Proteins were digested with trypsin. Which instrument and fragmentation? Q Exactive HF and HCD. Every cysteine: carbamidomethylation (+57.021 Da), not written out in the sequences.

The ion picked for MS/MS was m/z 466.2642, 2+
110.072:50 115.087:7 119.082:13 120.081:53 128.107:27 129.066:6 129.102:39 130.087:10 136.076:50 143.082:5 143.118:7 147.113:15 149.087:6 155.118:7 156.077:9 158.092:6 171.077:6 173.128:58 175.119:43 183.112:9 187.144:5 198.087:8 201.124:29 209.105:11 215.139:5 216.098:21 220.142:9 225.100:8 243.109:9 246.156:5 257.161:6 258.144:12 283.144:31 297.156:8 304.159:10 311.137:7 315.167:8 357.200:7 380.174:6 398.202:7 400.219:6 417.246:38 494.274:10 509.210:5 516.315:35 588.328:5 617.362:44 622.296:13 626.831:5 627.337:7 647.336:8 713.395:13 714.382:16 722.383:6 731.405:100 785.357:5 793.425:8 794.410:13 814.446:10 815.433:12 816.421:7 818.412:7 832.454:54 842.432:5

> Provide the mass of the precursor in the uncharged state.
930.514 Da, found by subtracting 1.00728 from the m/z and multiplying the difference by 2.

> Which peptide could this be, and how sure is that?
VTNTVLER (prob. 99%)

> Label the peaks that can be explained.
y(1)-NH3 (158.092), a(2) (173.128), y(1) (175.119), b(2)-H2O (183.112), internal-TN-H2O (198.087), b(2) (201.124), internal-TN (216.098), b(3)-H2O (297.156), y(2) (304.159), b(3) (315.167), y(6)-H2O 2+ (357.200), b(4)-H2O (398.202), y(3)-NH3 (400.219), y(3) (417.246), y(4) (516.315), y(5) (617.362), y(6)-H2O (713.395), y(6)-NH3 (714.382), y(6) (731.405), y(7)-H2O (814.446), y(7)-NH3 (815.433), y(7) (832.454)

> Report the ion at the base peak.
m/z 731.405 corresponds to y(6), i.e. the last 6 residues (NTVLER), charge 1+.